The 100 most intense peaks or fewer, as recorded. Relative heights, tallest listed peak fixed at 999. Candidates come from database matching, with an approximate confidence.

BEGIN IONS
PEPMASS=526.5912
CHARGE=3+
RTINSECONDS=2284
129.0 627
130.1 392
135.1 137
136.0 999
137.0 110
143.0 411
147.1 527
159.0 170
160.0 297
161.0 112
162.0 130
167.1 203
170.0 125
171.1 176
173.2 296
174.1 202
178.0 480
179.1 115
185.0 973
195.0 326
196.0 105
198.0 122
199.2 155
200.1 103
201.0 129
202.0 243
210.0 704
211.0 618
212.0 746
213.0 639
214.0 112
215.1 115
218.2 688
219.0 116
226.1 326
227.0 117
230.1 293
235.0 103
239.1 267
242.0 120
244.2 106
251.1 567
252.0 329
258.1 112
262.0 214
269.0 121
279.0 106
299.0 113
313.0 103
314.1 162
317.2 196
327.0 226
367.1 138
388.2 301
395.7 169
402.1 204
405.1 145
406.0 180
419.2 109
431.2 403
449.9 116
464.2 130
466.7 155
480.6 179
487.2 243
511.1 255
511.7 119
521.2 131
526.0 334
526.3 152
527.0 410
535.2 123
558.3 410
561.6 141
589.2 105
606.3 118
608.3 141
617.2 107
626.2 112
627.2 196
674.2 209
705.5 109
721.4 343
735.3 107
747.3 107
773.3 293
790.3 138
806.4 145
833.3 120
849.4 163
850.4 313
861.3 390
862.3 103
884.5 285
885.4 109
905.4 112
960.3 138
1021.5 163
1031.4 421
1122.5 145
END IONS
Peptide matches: {"DDPQTHYYAVAVAK": "almost certain"}
Modified residues: none
Matched intensity: 24%
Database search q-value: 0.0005
Observed mass: 1576.752 Da
Marked peaks: 136.0 immonium Y, 218.2 y2, 129.0 y1-H2O, 147.1 y1, 558.3 y6, 721.4 y7, 388.2 y4, 884.5 y8, 511.1 b8(2+) or y9(2+), 487.2 y5, 674.2 y12(2+), 317.2 y3, 1021.5 y9, 1122.5 y10, 201.0 y2-NH3, 885.4 y8 13C, 244.2 y5(2+)

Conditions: The protease here was trypsin. The spectra were recorded with HCD fragmentation. The fragment scans are low resolution (about ±0.5 m/z).